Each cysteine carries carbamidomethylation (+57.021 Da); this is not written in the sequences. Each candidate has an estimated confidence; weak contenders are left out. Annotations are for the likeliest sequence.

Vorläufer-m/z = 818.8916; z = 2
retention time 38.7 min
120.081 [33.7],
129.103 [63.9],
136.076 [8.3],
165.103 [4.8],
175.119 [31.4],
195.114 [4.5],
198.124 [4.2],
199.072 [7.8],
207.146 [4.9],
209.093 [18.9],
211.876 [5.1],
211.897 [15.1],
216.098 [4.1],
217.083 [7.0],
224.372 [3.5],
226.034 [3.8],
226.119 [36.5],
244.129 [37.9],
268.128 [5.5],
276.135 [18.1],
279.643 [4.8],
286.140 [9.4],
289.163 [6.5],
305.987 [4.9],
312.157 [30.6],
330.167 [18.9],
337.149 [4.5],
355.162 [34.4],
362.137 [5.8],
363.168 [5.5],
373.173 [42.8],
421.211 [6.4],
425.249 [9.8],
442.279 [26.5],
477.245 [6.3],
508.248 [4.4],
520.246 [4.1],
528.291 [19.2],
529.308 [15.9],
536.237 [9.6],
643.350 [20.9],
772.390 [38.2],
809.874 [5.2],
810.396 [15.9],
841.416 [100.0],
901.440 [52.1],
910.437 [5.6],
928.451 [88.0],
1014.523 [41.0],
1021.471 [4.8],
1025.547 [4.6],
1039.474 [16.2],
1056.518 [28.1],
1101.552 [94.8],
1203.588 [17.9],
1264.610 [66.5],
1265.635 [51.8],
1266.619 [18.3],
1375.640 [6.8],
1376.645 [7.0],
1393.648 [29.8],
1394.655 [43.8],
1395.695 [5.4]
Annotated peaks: 175.119 = y1 +R; 442.279 = y4 +PGI; 529.308 = y5 +S; 643.350 = y6 +N; 772.390 = y7 +E; 901.440 = y8 +E; 1014.523 = y9 +L; 1101.552 = y10 +S; 1264.610 = y11 +Y; 1393.648 = y12 +E; 244.129 = b2 +DK; 373.173 = b3 +E; 536.237 = b4 +Y; 425.249 = y4-17; 1375.640 = y12-18; 1376.645 = y12-17; 226.119 = b2-18; 355.162 = b3-18; 809.874 = precursor-18^2; 810.396 = precursor-17^2; 312.157 = int SLE-18; 330.167 = int SLE; 421.211 = int KEY; 136.076 = immonium Y; 1394.655 = y12+i
Candidate: DKEYSLEENSPGIR
Confidence: almost certain
Next best: none close
Elemental formula: C69H109N19O27 | Monoisotopic mass: 1635.7740 Da | Share of listed intensity explained: 54% | Backbone bonds with an ion: 10 of 13 | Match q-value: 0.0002 | Species: Clostridioides difficile

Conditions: Sample organism: Clostridioides difficile 630. Digestion protease: trypsin. Instrument = Q Exactive HF; fragmentation = HCD.